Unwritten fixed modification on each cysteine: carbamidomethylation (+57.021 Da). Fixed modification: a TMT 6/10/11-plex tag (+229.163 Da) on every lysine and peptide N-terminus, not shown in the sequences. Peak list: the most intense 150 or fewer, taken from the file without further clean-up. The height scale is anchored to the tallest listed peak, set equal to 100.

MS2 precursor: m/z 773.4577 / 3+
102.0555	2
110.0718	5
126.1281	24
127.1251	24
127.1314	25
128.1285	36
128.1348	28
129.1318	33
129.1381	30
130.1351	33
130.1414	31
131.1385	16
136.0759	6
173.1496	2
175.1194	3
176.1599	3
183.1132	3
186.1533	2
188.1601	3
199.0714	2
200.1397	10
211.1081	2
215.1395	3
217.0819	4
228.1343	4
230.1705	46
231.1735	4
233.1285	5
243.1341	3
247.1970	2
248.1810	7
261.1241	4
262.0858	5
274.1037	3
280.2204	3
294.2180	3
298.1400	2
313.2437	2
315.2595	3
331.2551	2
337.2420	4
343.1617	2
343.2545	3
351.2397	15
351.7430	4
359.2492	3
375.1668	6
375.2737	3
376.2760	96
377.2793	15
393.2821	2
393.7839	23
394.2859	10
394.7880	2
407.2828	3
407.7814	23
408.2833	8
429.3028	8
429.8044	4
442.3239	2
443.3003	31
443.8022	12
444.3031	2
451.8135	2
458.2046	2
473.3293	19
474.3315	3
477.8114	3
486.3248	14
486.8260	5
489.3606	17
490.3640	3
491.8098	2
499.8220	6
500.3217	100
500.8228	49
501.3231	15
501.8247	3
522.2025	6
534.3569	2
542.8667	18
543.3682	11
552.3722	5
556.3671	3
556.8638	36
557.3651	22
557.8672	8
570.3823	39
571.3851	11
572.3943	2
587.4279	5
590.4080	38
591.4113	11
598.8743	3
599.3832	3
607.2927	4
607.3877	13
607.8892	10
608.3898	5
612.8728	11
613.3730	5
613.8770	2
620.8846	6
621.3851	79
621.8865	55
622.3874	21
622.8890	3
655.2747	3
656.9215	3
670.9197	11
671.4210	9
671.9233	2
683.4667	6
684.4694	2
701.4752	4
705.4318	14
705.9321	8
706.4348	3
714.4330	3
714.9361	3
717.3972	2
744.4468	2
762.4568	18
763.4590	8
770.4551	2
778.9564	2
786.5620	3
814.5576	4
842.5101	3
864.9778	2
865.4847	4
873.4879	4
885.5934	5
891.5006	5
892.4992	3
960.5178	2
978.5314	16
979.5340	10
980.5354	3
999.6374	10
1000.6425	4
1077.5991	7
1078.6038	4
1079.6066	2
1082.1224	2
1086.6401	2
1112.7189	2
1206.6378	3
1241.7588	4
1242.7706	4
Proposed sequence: KNLANLEVSEGDTIK
Probability: 0.99
Alternatives: nothing close
Chemical formula: C93[13C]12H179N22[15N]3O32 | Monoisotopic mass: 2317.3462 Da | Bond coverage: 14 of 14 | Organism: Mus musculus | Neutral mass: 2317.351 Da | Order not fixed by the main ion series: none
Peak labels:
376.2760	y1
489.3606	y2
590.4080	y3
705.4318	y4
762.4568	y5
891.5006	y6
978.5314	y7
1077.5991	y8
1206.6378	y9
587.4279	b1
294.2180	b1++
701.4752	b2
351.2397	b2++
814.5576	b3
407.7814	b3++
885.5934	b4
443.3003	b4++
999.6374	b5
500.3217	b5++
1112.7189	b6
556.8638	b6++
1241.7588	b7
621.3851	b7++
670.9197	b8++
714.4330	b9++
778.9564	b10++
864.9778	b12++
359.2492	y1-NH3
572.3943	y3-H2O
744.4468	y5-H2O
873.4879	y6-H2O
960.5178	y7-H2O
683.4667	b2-H2O
491.8098	b5-NH3++
612.8728	b7-NH3++
786.5620	a3
199.0714	internal SE-H2O
200.1397	internal NL-CO
215.1395	internal TI
217.0819	internal SE
228.1343	internal NL
243.1341	internal LE
274.1037	internal SEG
102.0555	Imm-E
230.1705	cleaved tag
126.1281	tag reporter
127.1251	tag reporter
127.1314	tag reporter
128.1285	tag reporter
128.1348	tag reporter
129.1318	tag reporter
129.1381	tag reporter
130.1351	tag reporter
130.1414	tag reporter
131.1385	tag reporter
231.1735	cleaved tag 13C
351.7430	b2++ 13C
377.2793	y1 13C
408.2833	b3++ 13C
443.8022	b4++ 13C
444.3031	b4++ 13C2
490.3640	y2 13C
500.8228	b5++ 13C
501.3231	b5++ 13C2
501.8247	b5++ 13C3
557.3651	b6++ 13C
557.8672	b6++ 13C2
591.4113	y3 13C
613.3730	b7-NH3++ 13C
613.8770	b7-NH3++ 13C2
621.8865	b7++ 13C
622.3874	b7++ 13C2
622.8890	b7++ 13C3
671.4210	b8++ 13C
671.9233	b8++ 13C2
684.4694	b2-H2O 13C
706.4348	y4 13C
714.9361	b9++ 13C
763.4590	y5 13C
865.4847	b12++ 13C
892.4992	y6 13C
979.5340	y7 13C
980.5354	y7 13C2
1000.6425	b5 13C
1078.6038	y8 13C
1079.6066	y8 13C2
1242.7706	b7 13C

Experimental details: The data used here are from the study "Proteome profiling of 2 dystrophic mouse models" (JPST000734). Origin (species): Mus musculus. Sample conditions: strain: C57BL/6 background; material: tibialis anterior muscle; health: mixed: healthy and Duchenne muscular dystrophy models; time: 16 weeks of age; multiplexed genotypes: wild type, mdx, mdx52 (3 mice each); fraction: IEF fraction 70. Cleaved with trypsin. The instrument was Q Exactive, and the fragmentation method was HCD.